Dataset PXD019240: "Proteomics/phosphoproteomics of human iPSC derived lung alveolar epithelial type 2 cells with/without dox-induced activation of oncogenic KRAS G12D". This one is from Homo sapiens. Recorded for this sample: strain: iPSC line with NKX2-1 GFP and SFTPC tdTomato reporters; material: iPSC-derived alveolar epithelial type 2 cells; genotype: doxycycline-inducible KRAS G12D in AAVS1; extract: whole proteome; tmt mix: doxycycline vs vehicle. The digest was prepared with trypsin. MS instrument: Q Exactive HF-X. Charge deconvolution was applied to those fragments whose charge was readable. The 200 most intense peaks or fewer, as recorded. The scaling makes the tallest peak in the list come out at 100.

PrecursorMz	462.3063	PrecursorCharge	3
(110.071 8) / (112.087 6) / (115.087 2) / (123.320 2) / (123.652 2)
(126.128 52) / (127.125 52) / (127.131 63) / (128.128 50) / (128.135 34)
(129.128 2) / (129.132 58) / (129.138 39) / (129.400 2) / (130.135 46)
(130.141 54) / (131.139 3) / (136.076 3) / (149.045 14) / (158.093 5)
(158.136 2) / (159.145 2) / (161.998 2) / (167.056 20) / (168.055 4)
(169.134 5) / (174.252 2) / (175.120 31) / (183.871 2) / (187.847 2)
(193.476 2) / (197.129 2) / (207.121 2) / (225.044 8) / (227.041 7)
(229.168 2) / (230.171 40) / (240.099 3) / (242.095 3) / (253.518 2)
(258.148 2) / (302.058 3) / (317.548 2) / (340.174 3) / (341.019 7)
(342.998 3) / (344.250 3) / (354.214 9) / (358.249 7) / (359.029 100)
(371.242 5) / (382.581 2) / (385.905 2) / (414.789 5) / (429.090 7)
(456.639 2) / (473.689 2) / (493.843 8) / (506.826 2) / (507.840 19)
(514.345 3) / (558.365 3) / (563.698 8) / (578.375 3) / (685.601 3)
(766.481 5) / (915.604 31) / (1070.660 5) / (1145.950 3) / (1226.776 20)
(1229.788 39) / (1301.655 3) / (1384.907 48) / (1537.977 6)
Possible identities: {"(tmt)-QK(tmt)LSVPVR": "99%"}
Calculated mass: 1383.8968 Da
Share of listed intensity explained: 65%
Bonds covered: 6 of 7
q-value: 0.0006
Taxon: Homo sapiens
Neutral mass: 1383.897 Da
Residues whose order the peaks leave open: P6-V7
Fragment assignments: y1 +R = 175.120, y3 +PV = 371.242, y7^2+ = 514.345, b2^2+ +(tmt)-QK(tmt) = 358.249, b3^2+ +L = 414.789, b4 +S = 915.604, b5^2+ +V = 507.840, y1-NH3 = 158.093, y3-NH3 = 354.214, prec = 1384.907, immonium R-NH3 = 112.087, cleaved tag = 230.171, tag reporter = 126.128, tag reporter = 127.125, tag reporter = 127.131, tag reporter = 128.128, tag reporter = 128.135, tag reporter = 129.128, tag reporter = 129.132, tag reporter = 129.138, tag reporter = 130.135, tag reporter = 130.141, tag reporter = 131.139